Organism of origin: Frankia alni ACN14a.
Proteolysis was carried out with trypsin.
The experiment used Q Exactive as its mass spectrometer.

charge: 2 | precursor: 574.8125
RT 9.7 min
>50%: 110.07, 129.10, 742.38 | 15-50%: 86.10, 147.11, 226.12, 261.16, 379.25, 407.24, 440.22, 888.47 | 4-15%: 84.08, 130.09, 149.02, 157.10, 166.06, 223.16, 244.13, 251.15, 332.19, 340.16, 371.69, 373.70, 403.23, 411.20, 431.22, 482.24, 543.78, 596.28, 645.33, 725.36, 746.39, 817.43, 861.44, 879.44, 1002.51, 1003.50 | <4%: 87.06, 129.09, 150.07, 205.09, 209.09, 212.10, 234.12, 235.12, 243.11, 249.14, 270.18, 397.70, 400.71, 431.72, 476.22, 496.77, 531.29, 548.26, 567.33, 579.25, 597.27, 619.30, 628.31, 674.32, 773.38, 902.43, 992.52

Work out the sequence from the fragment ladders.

Precursor: m/z 574.8125; charge: 2+; neutral mass: 1147.610 Da.

y series, reading in from the C-terminus, initial value water plus a proton (19.018):
y1 147.11: +128.09 = K
y2 261.16: +114.05 = N
y3 332.19: +71.03 = A
y4 403.23: +71.04 = A
y5 531.29: +128.06 = Q
y6 645.33: +114.04 = N
y7 742.38: +97.05 = P
y8 879.44: +137.06 = H
y9 992.52: +113.08 = L/I
From: last y ion; to: whole peptide (MH+); difference: 156.10 = a gap that may be R, or G + V (this step gives no order)

b-ion ladder, read starting at the N-terminus, from a single proton (1.007):
b 157.10: +156.09 = a gap that may be R, or G + V (this step gives no order)
b 270.18: +113.08 = L/I
b 407.24: +137.06 = H
b 746.39: +339.15 = a gap, left open
b 817.43: +71.04 = A
b 888.47: +71.04 = A
b 1002.51: +114.04 = N
The gap from the last b ion to the whole peptide (MH+, less water) is 128.10, which corresponds to K

Partial sequence: {156.09}LHPNQAANK. I and L are not distinguished.

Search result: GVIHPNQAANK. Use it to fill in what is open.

- GV: calculated 156.090, observed 156.09
The whole peptide comes to 1147.610 Da, against 1147.610 measured.

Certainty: secure, 99%
Peak assignments:
Imm-K-NH3: 84.08
Imm-L/I: 86.10
Imm-N: 87.06
Imm-H: 110.07
a2: 129.10
y1-NH3: 130.09
y1: 147.11
b2: 157.10
int. PN: 212.10
int. IH-CO: 223.16
int. HP: 235.12
int. NQ: 243.11
y2-NH3: 244.13
int. IH: 251.15
y2: 261.16
b3: 270.18
y3: 332.19
int. PNQ: 340.16
y7 2+: 371.69
b7 2+: 373.70
a4: 379.25
b8-NH3 2+: 400.71
y4: 403.23
b4: 407.24
int. PNQA: 411.20
y8 2+: 440.22
int. PNQAA: 482.24
y9 2+: 496.77
y5: 531.29
int. PNQAAN: 596.28
y6-NH3: 628.31
y6: 645.33
y7-NH3: 725.36
y7: 742.38
b7: 746.39
b8: 817.43
y8: 879.44
b9: 888.47
y9: 992.52
b10: 1002.51